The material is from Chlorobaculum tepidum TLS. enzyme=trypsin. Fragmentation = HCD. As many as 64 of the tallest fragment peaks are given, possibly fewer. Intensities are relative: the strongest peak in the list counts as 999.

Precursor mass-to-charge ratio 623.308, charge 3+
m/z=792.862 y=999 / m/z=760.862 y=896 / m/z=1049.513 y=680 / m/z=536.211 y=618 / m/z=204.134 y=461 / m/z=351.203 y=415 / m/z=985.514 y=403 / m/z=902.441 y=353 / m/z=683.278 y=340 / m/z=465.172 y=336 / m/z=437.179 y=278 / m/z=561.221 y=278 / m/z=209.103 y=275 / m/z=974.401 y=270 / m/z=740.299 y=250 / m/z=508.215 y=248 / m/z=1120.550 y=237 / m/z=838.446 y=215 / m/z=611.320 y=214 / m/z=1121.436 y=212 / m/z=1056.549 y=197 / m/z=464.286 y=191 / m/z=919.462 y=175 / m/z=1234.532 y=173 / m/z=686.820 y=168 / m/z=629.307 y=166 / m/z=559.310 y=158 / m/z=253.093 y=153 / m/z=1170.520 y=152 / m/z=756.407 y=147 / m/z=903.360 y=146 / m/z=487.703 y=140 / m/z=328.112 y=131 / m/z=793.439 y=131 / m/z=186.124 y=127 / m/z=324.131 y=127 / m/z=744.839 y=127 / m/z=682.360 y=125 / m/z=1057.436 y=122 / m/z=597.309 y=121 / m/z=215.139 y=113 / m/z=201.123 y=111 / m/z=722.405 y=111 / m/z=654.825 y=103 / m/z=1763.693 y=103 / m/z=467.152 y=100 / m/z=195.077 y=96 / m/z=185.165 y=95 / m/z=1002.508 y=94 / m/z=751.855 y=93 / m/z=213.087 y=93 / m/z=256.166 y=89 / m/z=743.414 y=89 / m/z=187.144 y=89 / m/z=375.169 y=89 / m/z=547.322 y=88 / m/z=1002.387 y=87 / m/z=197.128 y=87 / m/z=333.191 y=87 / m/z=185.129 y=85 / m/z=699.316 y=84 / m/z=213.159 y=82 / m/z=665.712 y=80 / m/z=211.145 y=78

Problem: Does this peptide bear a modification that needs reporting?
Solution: Modified: yes (oxidation on M13).

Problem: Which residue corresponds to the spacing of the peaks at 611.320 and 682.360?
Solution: Between the peaks lies a gap of 71.040, matching alanine (A), for which the residue mass is 71.037.

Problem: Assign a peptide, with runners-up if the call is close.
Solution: LGIPDDHAFGYAM[Oxidation]LFGK
Confidence: almost certain, 99%
Close rivals: none found

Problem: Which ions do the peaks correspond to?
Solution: {"186.124": "y2-H2O", "204.134": "y2", "324.131": "int DHA", "328.112": "int PDD", "333.191": "y3-H2O", "351.203": "y3", "464.286": "y4", "465.172": "int PDDH", "536.211": "int PDDHA", "547.322": "y5-CH4SO", "611.320": "y5", "654.825": "y12-CH4SO++", "682.360": "y6", "683.278": "int PDDHAF", "686.820": "y12++", "760.862": "y14-CH4SO++", "792.862": "y14++", "838.446": "y8-CH4SO", "902.441": "y8", "985.514": "y9-CH4SO", "1049.513": "y9", "1056.549": "y10-CH4SO", "1120.550": "y10"}

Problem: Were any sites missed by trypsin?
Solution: No missed sites.